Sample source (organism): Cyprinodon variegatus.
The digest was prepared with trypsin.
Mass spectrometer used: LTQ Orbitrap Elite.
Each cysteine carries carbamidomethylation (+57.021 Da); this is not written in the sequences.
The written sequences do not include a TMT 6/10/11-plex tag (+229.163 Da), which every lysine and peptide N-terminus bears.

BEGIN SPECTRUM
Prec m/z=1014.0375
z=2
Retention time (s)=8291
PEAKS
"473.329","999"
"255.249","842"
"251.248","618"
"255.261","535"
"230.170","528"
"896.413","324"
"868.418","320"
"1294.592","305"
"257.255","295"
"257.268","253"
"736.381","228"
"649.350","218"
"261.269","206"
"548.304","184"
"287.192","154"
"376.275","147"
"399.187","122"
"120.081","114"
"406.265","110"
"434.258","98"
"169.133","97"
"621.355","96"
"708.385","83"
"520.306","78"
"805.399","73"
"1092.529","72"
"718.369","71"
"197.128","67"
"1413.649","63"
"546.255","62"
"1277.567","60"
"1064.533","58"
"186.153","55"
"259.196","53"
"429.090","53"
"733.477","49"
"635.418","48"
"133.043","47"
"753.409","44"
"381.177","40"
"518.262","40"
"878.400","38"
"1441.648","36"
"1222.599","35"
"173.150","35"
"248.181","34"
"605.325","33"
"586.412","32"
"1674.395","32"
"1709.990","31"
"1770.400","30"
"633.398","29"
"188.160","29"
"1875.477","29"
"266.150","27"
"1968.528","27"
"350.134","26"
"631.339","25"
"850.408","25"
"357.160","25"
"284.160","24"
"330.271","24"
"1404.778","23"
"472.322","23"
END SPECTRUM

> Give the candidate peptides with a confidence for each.
1. GFNTSCPVSDFIPK (prob. 99%)

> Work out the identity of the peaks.
- 376.275: y1
- 473.329: y2
- 586.412: y3
- 733.477: y4
- 287.192: b1
- 434.258: b2
- 548.304: b3
- 649.350: b4
- 736.381: b5
- 896.413: b6
- 1092.529: b8
- 1294.592: b10
- 1441.648: b11
- 631.339: b4-H2O
- 718.369: b5-H2O
- 878.400: b6-H2O
- 1277.567: b10-NH3
- 259.196: a1
- 406.265: a2
- 520.306: a3
- 621.355: a4
- 708.385: a5
- 868.418: a6
- 1064.533: a8
- 266.150: int. PVS-H2O
- 284.160: int. PVS
- 350.134: int. SDF
- 357.160: int. CPV
- 399.187: int. PVSD
- 546.255: int. PVSDF
- 120.081: immonium F
- 133.043: immonium C(cam)
- 230.170: intact tag

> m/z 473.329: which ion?
The peak at m/z 473.329 is assigned to y2, which represents the last 2 residues (PK), charge 1+.

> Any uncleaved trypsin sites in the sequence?
Missed cleavages: none.